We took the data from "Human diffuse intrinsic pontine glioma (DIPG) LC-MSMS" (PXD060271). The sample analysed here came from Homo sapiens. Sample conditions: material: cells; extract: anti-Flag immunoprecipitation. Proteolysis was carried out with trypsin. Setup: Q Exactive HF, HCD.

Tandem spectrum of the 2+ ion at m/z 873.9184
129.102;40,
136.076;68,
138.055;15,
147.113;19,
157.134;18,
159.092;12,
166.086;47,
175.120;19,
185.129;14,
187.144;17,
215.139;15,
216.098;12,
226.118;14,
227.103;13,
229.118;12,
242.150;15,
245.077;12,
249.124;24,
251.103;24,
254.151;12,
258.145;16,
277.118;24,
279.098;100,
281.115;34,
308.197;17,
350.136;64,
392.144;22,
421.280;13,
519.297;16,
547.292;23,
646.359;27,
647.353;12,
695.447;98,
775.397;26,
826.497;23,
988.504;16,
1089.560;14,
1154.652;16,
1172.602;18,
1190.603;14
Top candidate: DKGFVVEVNTTFEDF
ID confidence: 99%
Also possible: -
Formula: C80H115N17O27; Precursor mass error: +4.2 ppm; Protein: Pre-mRNA-processing factor 40 homolog A (PRPF40A, O75400); Species: Homo sapiens
Matched peaks:
166.086 → y1
226.118 → b2-H2O
227.103 → b2-NH3
281.115 → y2
392.144 → y3-H2O
519.297 → a5
547.292 → b5
646.359 → b6
775.397 → b7
988.504 → b9
1089.560 → b10
1172.602 → b11-H2O
1190.603 → b11